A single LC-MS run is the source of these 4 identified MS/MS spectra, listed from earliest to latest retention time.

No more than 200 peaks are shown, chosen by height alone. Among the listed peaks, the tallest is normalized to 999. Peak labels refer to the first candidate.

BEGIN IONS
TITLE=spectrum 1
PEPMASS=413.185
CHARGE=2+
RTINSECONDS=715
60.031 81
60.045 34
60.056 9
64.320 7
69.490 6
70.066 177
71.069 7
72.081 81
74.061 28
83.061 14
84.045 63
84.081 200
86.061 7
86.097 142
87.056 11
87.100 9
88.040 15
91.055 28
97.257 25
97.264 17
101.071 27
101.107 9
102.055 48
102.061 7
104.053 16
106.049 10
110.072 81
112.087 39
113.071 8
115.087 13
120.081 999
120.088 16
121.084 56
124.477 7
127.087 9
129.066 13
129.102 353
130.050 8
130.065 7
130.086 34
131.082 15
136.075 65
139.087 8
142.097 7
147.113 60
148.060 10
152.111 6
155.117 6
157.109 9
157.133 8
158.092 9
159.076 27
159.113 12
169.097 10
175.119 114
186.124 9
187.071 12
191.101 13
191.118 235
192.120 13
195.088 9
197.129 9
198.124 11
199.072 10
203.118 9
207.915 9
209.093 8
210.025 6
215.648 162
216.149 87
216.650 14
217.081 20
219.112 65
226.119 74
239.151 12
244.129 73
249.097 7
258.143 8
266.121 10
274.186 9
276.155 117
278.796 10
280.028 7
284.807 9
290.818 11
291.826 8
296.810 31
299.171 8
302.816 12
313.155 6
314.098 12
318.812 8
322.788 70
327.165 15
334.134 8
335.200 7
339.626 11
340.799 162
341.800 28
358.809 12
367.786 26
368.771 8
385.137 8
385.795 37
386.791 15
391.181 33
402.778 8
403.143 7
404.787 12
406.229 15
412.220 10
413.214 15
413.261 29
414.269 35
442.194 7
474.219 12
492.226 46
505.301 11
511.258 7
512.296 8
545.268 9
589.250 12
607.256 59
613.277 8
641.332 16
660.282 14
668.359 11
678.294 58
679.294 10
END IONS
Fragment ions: 74.06: imm(T) | 84.05: imm(E-H2O) | 84.08: imm(K-NH3) | 88.04: imm(D) | 101.11: imm(K) | 102.06: imm(E) | 120.08: imm(F) | 121.08: imm(F) iso1 | 130.05: y_1-H2O | 148.06: y_1 | 191.12: a_2 | 192.12: a_2 iso1 | 219.11: b_2 | 258.14: y_2-H2O | 276.16: y_2 | 391.18: y_3 | 403.14: int. ADTD | 474.22: y_4-H2O | 492.23: y_4 | 589.25: y_5-H2O | 607.26: y_5 | 660.28: y_6-H2O | 678.29: y_6 | 679.29: y_6 iso1
Shortlist:
- FADTDKE (90%)
Modified residues: none
Observed mass: 824.355 Da
Order not shown by the fragments: none

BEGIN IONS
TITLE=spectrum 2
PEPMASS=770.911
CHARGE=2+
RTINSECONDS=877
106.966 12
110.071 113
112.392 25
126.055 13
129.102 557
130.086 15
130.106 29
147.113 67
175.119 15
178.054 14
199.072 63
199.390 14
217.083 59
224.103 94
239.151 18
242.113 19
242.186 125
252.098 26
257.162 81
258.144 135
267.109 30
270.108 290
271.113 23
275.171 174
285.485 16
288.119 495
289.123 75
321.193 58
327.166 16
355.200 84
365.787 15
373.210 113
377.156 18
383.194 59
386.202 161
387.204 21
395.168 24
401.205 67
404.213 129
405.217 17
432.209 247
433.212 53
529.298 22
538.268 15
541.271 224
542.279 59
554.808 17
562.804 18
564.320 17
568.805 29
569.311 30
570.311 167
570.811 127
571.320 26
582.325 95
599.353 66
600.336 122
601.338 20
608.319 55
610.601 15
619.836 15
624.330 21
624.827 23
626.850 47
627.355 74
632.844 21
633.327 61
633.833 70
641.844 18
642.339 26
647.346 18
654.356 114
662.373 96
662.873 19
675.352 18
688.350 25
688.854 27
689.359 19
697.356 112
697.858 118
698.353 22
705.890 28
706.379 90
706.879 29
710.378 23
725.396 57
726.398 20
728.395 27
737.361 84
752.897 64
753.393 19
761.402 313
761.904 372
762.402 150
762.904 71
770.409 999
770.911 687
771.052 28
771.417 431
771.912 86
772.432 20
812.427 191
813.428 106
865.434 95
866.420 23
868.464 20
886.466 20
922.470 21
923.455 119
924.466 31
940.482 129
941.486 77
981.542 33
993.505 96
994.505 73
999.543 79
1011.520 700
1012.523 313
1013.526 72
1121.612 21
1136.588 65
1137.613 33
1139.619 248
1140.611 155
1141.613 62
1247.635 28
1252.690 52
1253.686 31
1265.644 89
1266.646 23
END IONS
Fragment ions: 110.07: imm(H) | 129.10: y_1-H2O | 130.09: y_1-NH3 | 130.11: y_1-H2O iso1 | 147.11: y_1 | 199.07: b_2-H2O | 217.08: b_2 | 242.19: int. LK | 257.16: y_2-H2O | 258.14: y_2-NH3 | 267.11: int. HE | 270.11: b_3-H2O | 271.11: b_3-H2O iso1 | 275.17: y_2 | 288.12: b_3 | 289.12: b_3 iso1 | 373.21: a_4 | 377.16: int. HEQ-H2O | 383.19: b_4-H2O | 386.20: y_3-H2O | 387.20: y_3-H2O iso1 | 395.17: int. HEQ | 401.21: b_4 | 404.21: y_3 | 405.22: y_3 iso1 | 529.30: b_5 | 541.27: y_4 | 542.28: y_4 iso1 | 568.81: b_11^2 | 569.31: b_11^2 iso1 | 570.31: y_10^2 | 570.81: y_10^2 iso1 | 582.33: b_6-H2O | 600.34: b_6 | 601.34: b_6 iso1 | 624.33: b_12-H2O^2 | 624.83: b_12-H2O^2 iso1 | 626.85: y_11^2 | 627.36: y_11^2 iso1 | 633.33: b_12^2 | 633.83: b_12^2 iso1 | 654.36: y_5 | 662.37: y_12^2 | 662.87: y_12^2 iso1 | 688.35: b_13-H2O^2 | 688.85: b_13-H2O^2 iso1 | 689.36: b_13-H2O^2 iso2 | 697.36: b_13^2 | 697.86: b_13^2 iso1 | 698.35: b_13^2 iso2 | 705.89: y_13^2 | 710.38: b_7-H2O | 725.40: y_6 | 726.40: y_6 iso1 | 728.40: b_7 | 761.40: precursor-H2O^2 | 761.90: precursor-NH3^2 | 762.40: precursor-NH3^2 iso1 | 762.90: precursor-NH3^2 iso2 | 770.41: precursor^2 | 770.91: precursor^2 iso1 | 771.42: precursor^2 iso2 | 771.91: precursor^2 iso3 | 812.43: y_7 | 813.43: y_7 iso1 | 886.47: b_9 | 922.47: y_8-H2O | 923.46: y_8-NH3 | 924.47: y_8-NH3 iso1 | 940.48: y_8 | 941.49: y_8 iso1 | 981.54: b_10-H2O | 993.51: y_9-H2O | 994.51: y_9-H2O iso1 | 999.54: b_10 | 1011.52: y_9 | 1012.52: y_9 iso1 | 1013.53: y_9 iso2 | 1121.61: y_10-H2O | 1136.59: b_11 | 1139.62: y_10 | 1247.64: b_12-H2O | 1252.69: y_11 | 1253.69: y_11 iso1 | 1265.64: b_12 | 1266.65: b_12 iso1
Shortlist:
- ESALKAQSALHEQK isolated at M+1 (99%)
Modified residues: none
Observed mass: 1539.807 Da (M+1 peak)
Order not shown by the fragments: none

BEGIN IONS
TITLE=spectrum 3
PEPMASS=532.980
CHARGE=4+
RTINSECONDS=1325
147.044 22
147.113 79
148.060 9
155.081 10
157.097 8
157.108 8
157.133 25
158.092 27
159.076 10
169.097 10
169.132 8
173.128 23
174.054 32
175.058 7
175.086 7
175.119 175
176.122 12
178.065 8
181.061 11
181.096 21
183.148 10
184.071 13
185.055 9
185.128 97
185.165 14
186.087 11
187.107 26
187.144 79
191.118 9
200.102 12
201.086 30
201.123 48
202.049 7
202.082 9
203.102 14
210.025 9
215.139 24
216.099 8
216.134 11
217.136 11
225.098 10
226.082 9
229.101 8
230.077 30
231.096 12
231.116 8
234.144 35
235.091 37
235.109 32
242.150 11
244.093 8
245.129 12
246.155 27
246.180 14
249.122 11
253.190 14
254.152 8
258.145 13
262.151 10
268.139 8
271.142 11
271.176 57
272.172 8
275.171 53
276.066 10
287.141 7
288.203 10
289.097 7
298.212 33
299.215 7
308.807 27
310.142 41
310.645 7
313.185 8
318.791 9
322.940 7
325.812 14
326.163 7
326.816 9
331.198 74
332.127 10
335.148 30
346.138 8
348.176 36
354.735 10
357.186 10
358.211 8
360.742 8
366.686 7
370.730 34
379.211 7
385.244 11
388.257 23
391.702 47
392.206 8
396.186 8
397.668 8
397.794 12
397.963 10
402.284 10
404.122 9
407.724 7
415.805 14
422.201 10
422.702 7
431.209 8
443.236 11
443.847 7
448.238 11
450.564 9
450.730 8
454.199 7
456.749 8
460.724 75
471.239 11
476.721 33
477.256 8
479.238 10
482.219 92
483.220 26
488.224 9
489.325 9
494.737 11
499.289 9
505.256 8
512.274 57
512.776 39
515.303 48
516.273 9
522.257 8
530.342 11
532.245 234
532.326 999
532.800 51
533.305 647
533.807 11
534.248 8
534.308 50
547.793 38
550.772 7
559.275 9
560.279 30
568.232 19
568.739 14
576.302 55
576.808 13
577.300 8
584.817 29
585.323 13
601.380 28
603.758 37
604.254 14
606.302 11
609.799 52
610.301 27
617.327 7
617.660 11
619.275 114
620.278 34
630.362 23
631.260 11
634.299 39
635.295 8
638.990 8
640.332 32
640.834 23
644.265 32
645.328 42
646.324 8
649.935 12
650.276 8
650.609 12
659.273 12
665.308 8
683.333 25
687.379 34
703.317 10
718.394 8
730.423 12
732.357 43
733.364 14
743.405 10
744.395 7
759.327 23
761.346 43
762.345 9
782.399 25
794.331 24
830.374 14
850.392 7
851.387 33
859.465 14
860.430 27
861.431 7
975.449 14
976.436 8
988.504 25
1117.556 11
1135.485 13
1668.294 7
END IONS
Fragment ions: 157.11: y_1-H2O | 158.09: y_1-NH3 | 175.12: y_1 | 176.12: y_1 iso1 | 310.14: y_4^2 | 310.65: y_4^2 iso1 | 335.15: y_2 | 366.69: y_5^2 | 379.21: int. QLH | 397.67: b_6^2 | 404.12: int. C[Carbamidomethyl]DQ | 422.20: y_6-NH3^2 | 422.70: y_6-NH3^2 iso1 | 431.21: b_3-NH3 | 448.24: b_3 | 477.26: a_4 | 482.22: y_3 | 483.22: y_3 iso1 | 488.22: y_7^2 | 505.26: b_4 | 568.23: y_8^2 | 603.76: y_9^2 | 604.25: y_9^2 iso1 | 606.30: a_5 | 619.28: y_4 | 620.28: y_4 iso1 | 634.30: b_5 | 659.27: y_10-NH3^2 | 732.36: y_5 | 733.36: y_5 iso1 | 794.33: b_6 | 860.43: y_6 | 861.43: y_6 iso1 | 975.45: y_7 | 1135.49: y_8
Shortlist:
- YQRGEC[Carbamidomethyl]QAC[Carbamidomethyl]DQLHFC[Carbamidomethyl]R isolated at M+1 (99%)
Modified residues: carbamidomethylation on C6, carbamidomethylation on C9 and carbamidomethylation on C15
Observed mass: 2127.891 Da (M+1 peak)
Order not shown by the fragments: Y1-R3

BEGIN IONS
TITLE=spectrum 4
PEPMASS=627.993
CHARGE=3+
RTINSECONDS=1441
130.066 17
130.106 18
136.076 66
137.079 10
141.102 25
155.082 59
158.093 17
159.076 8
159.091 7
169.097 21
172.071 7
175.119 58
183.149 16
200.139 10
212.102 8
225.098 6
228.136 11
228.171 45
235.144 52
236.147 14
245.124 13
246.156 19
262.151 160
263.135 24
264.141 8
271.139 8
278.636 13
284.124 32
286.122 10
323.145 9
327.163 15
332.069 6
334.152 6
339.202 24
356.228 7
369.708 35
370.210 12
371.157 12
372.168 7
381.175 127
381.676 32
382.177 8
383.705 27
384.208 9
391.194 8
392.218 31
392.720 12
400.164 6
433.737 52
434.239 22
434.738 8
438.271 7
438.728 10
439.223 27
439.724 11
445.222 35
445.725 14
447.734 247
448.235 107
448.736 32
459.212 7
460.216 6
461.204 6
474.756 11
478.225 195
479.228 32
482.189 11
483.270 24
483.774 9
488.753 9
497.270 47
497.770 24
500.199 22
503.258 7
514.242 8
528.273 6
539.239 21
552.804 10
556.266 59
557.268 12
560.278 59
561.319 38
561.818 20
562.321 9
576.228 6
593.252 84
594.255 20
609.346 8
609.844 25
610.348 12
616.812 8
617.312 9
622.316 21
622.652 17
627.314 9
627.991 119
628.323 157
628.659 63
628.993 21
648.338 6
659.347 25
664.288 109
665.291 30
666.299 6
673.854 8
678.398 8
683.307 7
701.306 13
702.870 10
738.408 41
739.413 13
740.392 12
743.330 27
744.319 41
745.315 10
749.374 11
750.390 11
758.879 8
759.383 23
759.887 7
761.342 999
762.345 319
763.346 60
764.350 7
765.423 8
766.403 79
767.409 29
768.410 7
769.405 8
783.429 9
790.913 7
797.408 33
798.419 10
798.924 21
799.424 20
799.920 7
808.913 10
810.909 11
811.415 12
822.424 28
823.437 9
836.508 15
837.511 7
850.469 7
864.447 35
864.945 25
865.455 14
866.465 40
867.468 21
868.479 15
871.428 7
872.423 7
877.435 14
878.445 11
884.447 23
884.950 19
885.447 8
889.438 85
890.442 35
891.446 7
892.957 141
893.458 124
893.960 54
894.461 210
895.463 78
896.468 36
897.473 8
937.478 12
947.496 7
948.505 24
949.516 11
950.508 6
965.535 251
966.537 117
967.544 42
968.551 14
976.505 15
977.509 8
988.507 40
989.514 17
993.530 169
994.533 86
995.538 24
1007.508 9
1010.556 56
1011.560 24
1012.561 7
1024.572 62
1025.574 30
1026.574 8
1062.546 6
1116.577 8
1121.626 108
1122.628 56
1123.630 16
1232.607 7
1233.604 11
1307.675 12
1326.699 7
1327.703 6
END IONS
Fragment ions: 141.10: int. PA-CO | 155.08: b_2 | 158.09: y_1-NH3 | 169.10: int. PA | 175.12: y_1 | 200.14: int. QV-CO | 228.14: int. QV | 228.17: int. VK | 245.12: y_2-NH3 | 262.15: y_2 | 278.64: b_5^2 | 284.12: int. PAD | 286.12: b_3 | 327.16: b_6^2 | 339.20: int. PIQ | 356.23: int. QVK | 371.16: int. PADS | 372.17: y_7-H2O^2 | 381.18: y_7^2 | 381.68: y_7^2 iso1 | 382.18: y_7^2 iso2 | 383.71: b_7^2 | 384.21: b_7^2 iso1 | 391.19: y_3 | 400.16: b_4 | 438.27: int. PIQV | 438.73: b_8-H2O^2 | 439.22: b_8-NH3^2 | 439.72: b_8-NH3^2 iso1 | 445.22: y_8^2 | 445.73: y_8^2 iso1 | 447.73: b_8^2 | 448.24: b_8^2 iso1 | 448.74: b_8^2 iso2 | 459.21: int. GMNR | 460.22: y_4-H2O | 461.20: y_4-NH3 | 478.23: y_4 | 479.23: y_4 iso1 | 488.75: b_9-NH3^2 | 497.27: b_9^2 | 497.77: b_9^2 iso1 | 500.20: int. PADSE | 528.27: a_5 | 539.24: b_5-NH3 | 552.80: b_10-NH3^2 | 556.27: b_5 | 557.27: b_5 iso1 | 561.32: b_10^2 | 561.82: b_10^2 iso1 | 562.32: b_10^2 iso2 | 576.23: y_5-NH3 | 593.25: y_5 | 594.26: y_5 iso1 | 609.84: b_11^2 | 610.35: b_11^2 iso1 | 622.32: precursor-NH3^3 | 622.65: precursor-NH3^3 iso1 | 627.99: precursor^3 | 628.32: precursor^3 iso1 | 628.66: precursor^3 iso2 | 628.99: precursor^3 iso3 | 664.29: y_6 | 665.29: y_6 iso1 | 666.30: y_6 iso2 | 702.87: b_13^2 | 738.41: a_7 | 739.41: a_7 iso1 | 743.33: y_7-H2O | 744.32: y_7-NH3 | 749.37: b_7-NH3 | 761.34: y_7 | 762.35: y_7 iso1 | 763.35: y_7 iso2 | 764.35: y_7 iso3 | 766.40: b_7 | 767.41: b_7 iso1 | 768.41: b_7 iso2 | 798.92: y_14^2 | 799.42: y_14^2 iso1 | 799.92: y_14^2 iso2 | 810.91: b_15^2 | 811.42: b_15^2 iso1 | 864.45: y_15^2 | 864.95: y_15^2 iso1 | 866.47: a_8 | 867.47: a_8 iso1 | 871.43: y_8-H2O | 877.44: b_8-NH3 | 878.45: b_8-NH3 iso1 | 884.45: y_16-NH3^2 | 884.95: y_16-NH3^2 iso1 | 885.45: y_16-NH3^2 iso2 | 889.44: y_8 | 890.44: y_8 iso1 | 891.45: y_8 iso2 | 892.96: y_16^2 | 893.46: y_16^2 iso1 | 893.96: y_16^2 iso2 | 894.46: b_8 | 895.46: b_8 iso1 | 896.47: b_8 iso2 | 897.47: b_8 iso3 | 965.54: a_9 | 966.54: a_9 iso1 | 967.54: a_9 iso2 | 968.55: a_9 iso3 | 976.51: b_9-NH3 | 977.51: b_9-NH3 iso1 | 988.51: y_9 | 989.51: y_9 iso1 | 993.53: b_9 | 994.53: b_9 iso1 | 995.54: b_9 iso2 | 1121.63: b_10 | 1122.63: b_10 iso1 | 1123.63: b_10 iso2 | 1326.70: y_12 | 1327.70: y_12 iso1
Shortlist:
- PGMNRPIQVKPADSESR (99%)
Modified residues: none
Observed mass: 1880.957 Da
Order not shown by the fragments: none

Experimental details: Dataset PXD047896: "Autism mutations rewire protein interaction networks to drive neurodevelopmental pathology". Origin (species): Homo sapiens. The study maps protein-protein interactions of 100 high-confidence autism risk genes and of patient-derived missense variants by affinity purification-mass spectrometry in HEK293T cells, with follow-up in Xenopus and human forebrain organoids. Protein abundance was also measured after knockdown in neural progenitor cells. The sample: method: Orbitrap Fusion Lumos, label-free. Proteins were digested with trypsin. Which fragmentation method? HCD.